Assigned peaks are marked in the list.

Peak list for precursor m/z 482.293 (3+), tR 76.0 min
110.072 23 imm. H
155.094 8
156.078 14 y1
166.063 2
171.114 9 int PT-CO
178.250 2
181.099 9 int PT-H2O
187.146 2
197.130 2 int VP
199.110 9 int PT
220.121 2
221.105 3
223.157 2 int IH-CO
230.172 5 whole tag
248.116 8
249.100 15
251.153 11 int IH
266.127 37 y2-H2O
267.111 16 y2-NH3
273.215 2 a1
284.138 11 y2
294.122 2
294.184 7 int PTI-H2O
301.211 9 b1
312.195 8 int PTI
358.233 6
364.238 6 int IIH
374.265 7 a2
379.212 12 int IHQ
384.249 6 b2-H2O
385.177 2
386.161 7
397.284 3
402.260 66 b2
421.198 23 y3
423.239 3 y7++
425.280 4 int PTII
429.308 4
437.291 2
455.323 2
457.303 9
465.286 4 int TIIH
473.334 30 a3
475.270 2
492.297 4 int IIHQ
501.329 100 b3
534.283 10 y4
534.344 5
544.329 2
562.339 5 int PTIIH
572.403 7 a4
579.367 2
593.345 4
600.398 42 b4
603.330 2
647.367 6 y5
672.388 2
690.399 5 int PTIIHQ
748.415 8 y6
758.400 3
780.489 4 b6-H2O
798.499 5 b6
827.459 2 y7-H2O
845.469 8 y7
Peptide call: [TMT6plex]-ATVVPTIIHQH
How sure: near certain, 99%
Molecular formula: C63[13C]4H110N17[15N]O17
Theoretical neutral mass: 1443.8401 Da
Explained intensity: 84%
Backbone bonds with an ion: 10 of 10
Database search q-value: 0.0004
Order taken from the database: none

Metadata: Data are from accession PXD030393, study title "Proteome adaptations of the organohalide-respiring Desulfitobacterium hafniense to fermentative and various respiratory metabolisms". The sample was prepared from Desulfitobacterium hafniense DCB-2. Sample details: strain: DCB-2; material: cells; extract: OFF-Gel peptide fraction; fraction: 10. Protease: trypsin. Acquisition details: instrument Orbitrap Fusion Lumos, fragmentation HCD.